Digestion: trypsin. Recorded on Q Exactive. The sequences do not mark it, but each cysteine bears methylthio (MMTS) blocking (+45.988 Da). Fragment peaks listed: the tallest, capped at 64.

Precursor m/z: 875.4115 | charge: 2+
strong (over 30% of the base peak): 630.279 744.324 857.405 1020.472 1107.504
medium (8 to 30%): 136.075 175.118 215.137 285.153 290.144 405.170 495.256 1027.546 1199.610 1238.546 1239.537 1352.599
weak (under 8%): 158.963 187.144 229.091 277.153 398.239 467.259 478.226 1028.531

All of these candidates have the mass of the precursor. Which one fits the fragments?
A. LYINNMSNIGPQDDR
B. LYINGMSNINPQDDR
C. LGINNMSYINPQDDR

The answer is C.

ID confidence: secure, 99%
Labelled peaks:
m/z 136.075: imm(Y)
m/z 175.118: y1
m/z 229.091: internal NN
m/z 277.153: internal YI
m/z 285.153: internal GIN
m/z 290.144: y2
m/z 398.239: b4
m/z 405.170: y3
m/z 478.226: internal SYIN
m/z 495.256: b5-NH3
m/z 630.279: y5
m/z 744.324: y6
m/z 857.405: y7
m/z 1020.472: y8
m/z 1107.504: y9
m/z 1238.546: y10
m/z 1352.599: y11